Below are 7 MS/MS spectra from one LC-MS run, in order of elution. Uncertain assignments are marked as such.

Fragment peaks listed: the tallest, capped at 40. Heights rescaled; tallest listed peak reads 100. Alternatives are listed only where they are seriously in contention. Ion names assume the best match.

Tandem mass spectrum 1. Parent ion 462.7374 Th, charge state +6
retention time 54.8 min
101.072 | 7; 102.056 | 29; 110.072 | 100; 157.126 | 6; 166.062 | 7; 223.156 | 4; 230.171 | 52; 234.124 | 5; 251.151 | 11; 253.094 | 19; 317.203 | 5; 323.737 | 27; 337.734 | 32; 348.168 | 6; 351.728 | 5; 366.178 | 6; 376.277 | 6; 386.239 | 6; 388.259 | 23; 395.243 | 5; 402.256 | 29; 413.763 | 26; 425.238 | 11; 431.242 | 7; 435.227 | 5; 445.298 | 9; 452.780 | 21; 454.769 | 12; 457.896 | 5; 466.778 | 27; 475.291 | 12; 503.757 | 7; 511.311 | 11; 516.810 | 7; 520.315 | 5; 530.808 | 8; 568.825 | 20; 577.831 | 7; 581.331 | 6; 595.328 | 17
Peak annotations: y1 +K[+229.1629] = 376.277; b1 +[+229.1629]-S = 317.203; b2 2+ +K[+229.1629] = 337.734; b3 2+ +E = 402.256; b4 2+ +E = 466.778; b5 2+ +Q = 530.808; b6 2+ +E = 595.328; y2-H3PO4 = 445.298; y2-H3PO4 2+ = 223.156; y4-H3PO4 2+ = 351.728; y5-H3PO4 2+ = 435.227; y6-H3PO4 2+ = 503.757; internal LH = 251.151; internal HD = 253.094; internal LHD = 366.178; Imm-Q = 101.072; Imm-E = 102.056; Imm-H = 110.072; whole tag = 230.171
What it could be:
1. [+229.1629]-SK[+229.1629]EEQELHDIHS[+79.9663]TRS[+79.9663]K[+229.1629]	0.70
2. [+229.1629]-SK[+229.1629]EEQELHDIHS[+79.9663]T[+79.9663]RSK[+229.1629]	0.15
3. [+229.1629]-SK[+229.1629]EEQELHDIHST[+79.9663]RS[+79.9663]K[+229.1629]	0.15
Positional isomers that this scan does not fully resolve.
Species: Mus musculus | Precursor neutral mass: 2770.381 Da

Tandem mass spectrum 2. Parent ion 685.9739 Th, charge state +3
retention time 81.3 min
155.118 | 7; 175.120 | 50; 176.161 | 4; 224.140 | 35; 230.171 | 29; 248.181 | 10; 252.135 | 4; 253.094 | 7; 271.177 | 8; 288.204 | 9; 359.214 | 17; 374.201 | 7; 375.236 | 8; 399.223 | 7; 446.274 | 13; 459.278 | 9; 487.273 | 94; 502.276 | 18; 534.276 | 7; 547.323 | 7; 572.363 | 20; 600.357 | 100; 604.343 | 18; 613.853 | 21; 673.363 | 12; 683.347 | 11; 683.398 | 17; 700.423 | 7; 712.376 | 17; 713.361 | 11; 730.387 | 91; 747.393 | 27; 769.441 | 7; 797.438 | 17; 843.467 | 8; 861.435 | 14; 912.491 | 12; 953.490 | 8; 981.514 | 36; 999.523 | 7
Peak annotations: y1 +R = 175.120; y2 +L = 288.204; y3 +S = 375.236; y4 +A = 446.274; y5 +T = 547.323; y6 +G = 604.343; b1 +[+229.1629]-E = 359.214; b2 +Q = 487.273; b3 +L = 600.357; b4 +M[+15.9949] = 747.393; b5 +N = 861.435; y2-NH3 = 271.177; y7-H3PO4 = 673.363; y8-H3PO4 = 730.387; y9-H3PO4 = 843.467; b4-CH4SO = 683.398; b5-CH4SO = 797.438; a2 = 459.278; a3 = 572.363; whole tag = 230.171
What it could be:
1. [+229.1629]-EQLM[+15.9949]NSS[+79.9663]LGS[+79.9663]GTASLR	0.65
2. [+229.1629]-EQLM[+15.9949]NS[+79.9663]SLGS[+79.9663]GTASLR	0.35
Positional isomers that this scan does not fully resolve.
Species: Mus musculus | Precursor neutral mass: 2054.900 Da

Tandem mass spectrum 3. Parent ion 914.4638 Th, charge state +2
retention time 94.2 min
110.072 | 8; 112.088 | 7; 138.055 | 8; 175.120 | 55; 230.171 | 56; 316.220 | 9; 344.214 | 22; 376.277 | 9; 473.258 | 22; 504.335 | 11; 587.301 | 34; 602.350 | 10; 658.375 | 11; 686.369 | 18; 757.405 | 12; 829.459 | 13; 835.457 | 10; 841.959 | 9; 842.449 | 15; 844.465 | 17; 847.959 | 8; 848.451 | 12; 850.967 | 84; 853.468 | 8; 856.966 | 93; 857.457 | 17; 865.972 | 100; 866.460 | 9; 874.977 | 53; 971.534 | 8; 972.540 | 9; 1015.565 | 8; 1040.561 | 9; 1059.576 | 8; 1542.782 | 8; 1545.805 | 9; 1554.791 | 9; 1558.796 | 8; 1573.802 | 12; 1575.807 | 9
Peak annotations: y1 +R = 175.120; b1 +[+229.1629]-N = 344.214; b2 +E = 473.258; b3 +N = 587.301; b4 +V = 686.369; b5 +A = 757.405; b7 +TL = 971.534; b8-H3PO4 = 1040.561; a1 = 316.220; a4 = 658.375; Imm-R-NH3 = 112.088; whole tag = 230.171; b7 iso1 = 972.540
What it could be:
1. [+229.1629]-NENVATLS[+79.9663]VSSLER	0.40
2. [+229.1629]-NENVATLSVS[+79.9663]SLER	0.25
3. [+229.1629]-NENVATLSVSS[+79.9663]LER	0.25
4. [+229.1629]-NENVAT[+79.9663]LSVSSLER	0.10
Positional isomers that this scan does not fully resolve.
Species: Mus musculus | Precursor neutral mass: 1826.913 Da

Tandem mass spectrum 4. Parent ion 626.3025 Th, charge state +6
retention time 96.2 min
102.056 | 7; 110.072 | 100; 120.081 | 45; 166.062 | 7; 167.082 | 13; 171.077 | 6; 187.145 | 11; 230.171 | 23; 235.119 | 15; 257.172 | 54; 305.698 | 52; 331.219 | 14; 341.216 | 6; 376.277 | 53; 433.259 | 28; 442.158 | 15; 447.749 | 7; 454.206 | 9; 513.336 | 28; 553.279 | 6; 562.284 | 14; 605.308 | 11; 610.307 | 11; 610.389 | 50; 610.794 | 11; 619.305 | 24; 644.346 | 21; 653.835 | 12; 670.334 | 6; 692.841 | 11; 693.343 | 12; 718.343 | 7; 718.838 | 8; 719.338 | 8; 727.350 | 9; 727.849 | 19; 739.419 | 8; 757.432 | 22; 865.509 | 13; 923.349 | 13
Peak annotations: y1 +K[+229.1629] = 376.277; y2 +H = 513.336; y2 2+ = 257.172; y3 +P = 610.389; y3 2+ = 305.698; y4 2+ +A = 341.216; y6 +PS = 865.509; y6 2+ = 433.259; y9 2+ +NDD = 605.308; y10 2+ +P = 653.835; b1 +[+229.1629]-T = 331.219; b4 +PSE = 644.346; b5 +L = 757.432; b6 2+ +H = 447.749; b8 2+ +ND = 562.284; b9 2+ +N = 619.305; b10 2+ +F = 692.841; b5-H2O = 739.419; b8-H2O 2+ = 553.279; b9-NH3 2+ = 610.794; b11-H3PO4 2+ = 727.350; internal HP = 235.119; internal PNDD = 442.158; Imm-E = 102.056; Imm-H = 110.072; Imm-F = 120.081; whole tag = 230.171; b10 2+ iso1 = 693.343
What it could be:
1. [+229.1629]-TPSELHNDNFS[+79.9663]LSTIAEGSHPNDDPSAPHK[+229.1629]	0.70
2. [+229.1629]-TPSELHNDNFSLS[+79.9663]TIAEGSHPNDDPSAPHK[+229.1629]	0.10
3. [+229.1629]-TPSELHNDNFSLSTIAEGS[+79.9663]HPNDDPSAPHK[+229.1629]	0.10
4. [+229.1629]-TPSELHNDNFSLST[+79.9663]IAEGSHPNDDPSAPHK[+229.1629]	0.05
Positional isomers that this scan does not fully resolve.
Species: Mus musculus | Precursor neutral mass: 3751.771 Da

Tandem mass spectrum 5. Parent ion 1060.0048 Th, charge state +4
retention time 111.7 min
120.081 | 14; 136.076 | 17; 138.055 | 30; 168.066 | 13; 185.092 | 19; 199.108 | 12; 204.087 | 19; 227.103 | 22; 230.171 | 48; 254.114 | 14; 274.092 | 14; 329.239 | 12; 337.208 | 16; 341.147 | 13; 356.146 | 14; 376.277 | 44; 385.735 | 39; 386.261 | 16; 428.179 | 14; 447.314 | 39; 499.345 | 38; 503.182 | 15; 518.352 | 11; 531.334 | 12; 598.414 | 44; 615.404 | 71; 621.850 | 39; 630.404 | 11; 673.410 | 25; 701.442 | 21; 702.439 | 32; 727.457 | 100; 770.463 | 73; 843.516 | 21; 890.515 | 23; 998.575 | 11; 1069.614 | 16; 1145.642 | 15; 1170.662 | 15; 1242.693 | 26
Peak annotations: -
What it could be: none found
Precursor neutral mass: 4235.990 Da

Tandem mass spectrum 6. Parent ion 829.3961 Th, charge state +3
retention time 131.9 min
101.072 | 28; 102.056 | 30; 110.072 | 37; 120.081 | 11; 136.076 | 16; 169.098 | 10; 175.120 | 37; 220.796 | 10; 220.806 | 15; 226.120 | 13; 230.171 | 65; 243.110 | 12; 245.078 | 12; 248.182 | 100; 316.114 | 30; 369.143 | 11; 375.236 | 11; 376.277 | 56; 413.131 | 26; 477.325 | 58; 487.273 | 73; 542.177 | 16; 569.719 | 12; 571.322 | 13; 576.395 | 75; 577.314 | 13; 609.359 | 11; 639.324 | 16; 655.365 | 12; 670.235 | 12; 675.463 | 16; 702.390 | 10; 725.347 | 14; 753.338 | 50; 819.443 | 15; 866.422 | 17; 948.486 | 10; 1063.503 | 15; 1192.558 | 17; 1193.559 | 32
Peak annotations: y1 +R = 175.120; y3 +TV = 375.236; y5 +MA = 577.314; y7 +LE = 819.443; y8 +E = 948.486; y9 +D = 1063.503; y10 +E = 1192.558; b5 = 753.338; b6 +I = 866.422; b3-H3PO4 = 487.273; b5-H3PO4 = 655.365; a5 = 725.347; Imm-Q = 101.072; Imm-E = 102.056; whole tag = 230.171
What it could be:
1. [+229.1629]-TSS[+79.9663]PAIQNSVEDELEMATVR	0.75
2. [+229.1629]-TS[+79.9663]SPAIQNSVEDELEMATVR	0.20
Positional isomers that this scan does not fully resolve.
Species: Mus musculus | Precursor neutral mass: 2485.166 Da

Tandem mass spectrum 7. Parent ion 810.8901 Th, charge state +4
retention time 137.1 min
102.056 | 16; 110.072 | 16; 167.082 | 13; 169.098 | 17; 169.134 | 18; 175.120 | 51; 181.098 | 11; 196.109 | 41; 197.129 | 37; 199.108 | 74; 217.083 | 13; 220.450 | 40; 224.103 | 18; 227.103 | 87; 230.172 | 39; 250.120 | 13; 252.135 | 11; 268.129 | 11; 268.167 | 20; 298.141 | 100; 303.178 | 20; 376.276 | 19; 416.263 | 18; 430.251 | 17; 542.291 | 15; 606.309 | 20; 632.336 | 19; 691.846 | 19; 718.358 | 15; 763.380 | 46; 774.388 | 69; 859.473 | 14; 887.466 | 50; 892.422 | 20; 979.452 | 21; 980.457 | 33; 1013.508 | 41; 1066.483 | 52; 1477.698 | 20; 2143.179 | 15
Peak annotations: y1 +R = 175.120; y3 +GA = 303.178; y4 +L = 416.263; y6 +SE = 632.336; y7 +M = 763.380; y8 +E = 892.422; y9 +S = 979.452; y10 +S = 1066.483; b2 +[+229.1629]-AE = 430.251; b6 = 774.388; b7 +L = 887.466; b9-H3PO4 = 1013.508; a7 = 859.473; internal PVA = 268.167; internal APE = 298.141; Imm-E = 102.056; whole tag = 230.172
What it could be:
1. [+229.1629]-AEAESGLGS[+79.9663]PTSTPVAPEALSSEMSELGAR	0.85
Calculated mass: 3239.5108 Da | Species: Mus musculus | Precursor neutral mass: 3239.531 Da | Order taken from the database: A1-E2, A3-G6, G8-L20, S25-E26, G28-A29

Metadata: Organism(s): Mus musculus. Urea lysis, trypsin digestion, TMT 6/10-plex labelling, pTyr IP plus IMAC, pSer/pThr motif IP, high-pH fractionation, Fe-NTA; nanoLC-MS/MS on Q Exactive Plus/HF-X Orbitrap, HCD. Experimental condition: method: TMT labelled, phosphopeptide enrichment, LC-MS/MS. Protease for the digest: trypsin. Ions fragmented via HCD.